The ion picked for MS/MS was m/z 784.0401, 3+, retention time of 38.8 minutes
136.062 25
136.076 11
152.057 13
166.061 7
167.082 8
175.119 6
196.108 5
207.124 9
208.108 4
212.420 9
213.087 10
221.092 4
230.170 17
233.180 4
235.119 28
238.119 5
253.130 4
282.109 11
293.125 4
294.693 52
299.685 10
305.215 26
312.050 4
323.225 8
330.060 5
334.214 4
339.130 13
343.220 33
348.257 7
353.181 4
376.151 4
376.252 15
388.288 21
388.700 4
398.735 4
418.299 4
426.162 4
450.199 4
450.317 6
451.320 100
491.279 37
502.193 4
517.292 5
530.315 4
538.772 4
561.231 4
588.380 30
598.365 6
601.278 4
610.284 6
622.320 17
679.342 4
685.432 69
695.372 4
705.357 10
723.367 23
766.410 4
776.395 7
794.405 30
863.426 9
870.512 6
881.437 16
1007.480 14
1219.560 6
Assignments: y_1+ (451.320); y_2+ (588.380); y_2++ (294.693); y_3+ (685.432); y_3++ (343.220); y_5+ (870.512); y_6++ (517.292); b_1+ (376.252); b_2+ (491.279); b_3+ (622.320); b_4+ (723.367); b_5+ (794.405); b_6+ (881.437); y_4-NH3++ (398.735); b_4-H2O+ (705.357); b_5-H2O+ (776.395); b_6-H2O+ (863.426); b_8-H3PO4+ (1007.480); b_10-H3PO4+ (1219.560); a_1+ (348.257); a_4+ (695.372); a_5+ (766.410); int PH-CO (207.124); int PD (213.087); int YG (221.092); int PH (235.119); int PDY (376.151); int PDYGQ (561.231); Y immonium (136.076); tag ion (305.215)
Peptide call: (tmtpro)-ADMTASGS(ph)PDYGQPHK(tmtpro)
Certainty: fairly confident
Calculated monoisotopic mass: 2349.0958 Da
Backbone bonds with an ion: 11 of 15
Protein: Friend leukemia integration 1 transcription factor (Fli1, P26323)
Position in protein: 32-47
Protein's organism: Mus musculus
Order taken from the database: G7-D10, G12-Q13

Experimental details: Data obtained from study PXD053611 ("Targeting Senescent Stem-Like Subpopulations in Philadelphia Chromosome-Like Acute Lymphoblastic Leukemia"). Sample species: Mus musculus. The study looks for mechanisms of therapeutic escape in CRLF2-rearranged Ph-like acute lymphoblastic leukemia patient-derived xenografts treated in vivo with the JAK inhibitor ruxolitinib. Leukemia cells harvested at five treatment timepoints from two xenograft models were combined in one TMT16 phosphoproteomics pool. The pool was fractionated, and each run is one fraction. Experimental condition: run type: fraction series; material: leukemia cells from xenograft; health: CRLF2-rearranged Ph-like B-cell acute lymphoblastic leukemia; treatment: ruxolitinib in vivo; extract: TiO2 phosphopeptide enrichment; mixed channels: ruxolitinib 0, 3, 7, 28, 56 days in two xenograft models; fraction: 11. The proteins underwent trypsin digestion. Precursors were fragmented using HCD; instrument: Q Exactive HF.